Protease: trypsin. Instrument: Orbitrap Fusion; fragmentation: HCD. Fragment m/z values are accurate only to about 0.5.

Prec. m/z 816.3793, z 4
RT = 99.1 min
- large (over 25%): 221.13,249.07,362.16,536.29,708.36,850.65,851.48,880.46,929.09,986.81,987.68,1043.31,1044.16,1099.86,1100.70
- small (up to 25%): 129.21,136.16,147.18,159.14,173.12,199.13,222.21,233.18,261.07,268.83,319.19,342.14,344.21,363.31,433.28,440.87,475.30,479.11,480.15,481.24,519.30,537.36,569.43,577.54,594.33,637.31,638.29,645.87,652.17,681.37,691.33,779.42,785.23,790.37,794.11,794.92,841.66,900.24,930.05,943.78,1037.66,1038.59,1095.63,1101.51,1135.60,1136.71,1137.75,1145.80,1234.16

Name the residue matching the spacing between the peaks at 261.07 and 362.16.
The step is 101.09; threonine (T) has residue mass 101.05 and matches it.

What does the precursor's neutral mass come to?
Multiplying (m/z − 1.00728) by 4 gives a neutral mass of 3261.488 Da.

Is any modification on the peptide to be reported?
No, none to report.

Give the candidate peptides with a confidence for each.
METYCNSGSTDTSSVINAVTHALTAATPYTR, 0.99

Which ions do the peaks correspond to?
1099.86 -> b21++, 986.81 -> y19++, 850.65 -> y16++, 362.16 -> b3, 536.29 -> y4, 708.36 -> y6, 880.46 -> y8, 261.07 -> b2, 637.31 -> y5, 943.78 -> y18++, 794.11 -> y15++, 900.24 -> y17++, 779.42 -> y7, 233.18 -> a2, 268.83 -> y4++, 1037.66 -> y20++, 645.87 -> b12++, 537.36 -> y4 isotope, 1136.71 -> y22-H2O++, 638.29 -> y5 isotope, 1135.60 -> b22++, 136.16 -> imm. Y, 1145.80 -> y22++, 363.31 -> b3 isotope, 519.30 -> y4-NH3, 440.87 -> y8++, 691.33 -> y6-NH3, 344.21 -> b3-H2O, 319.19 -> y5++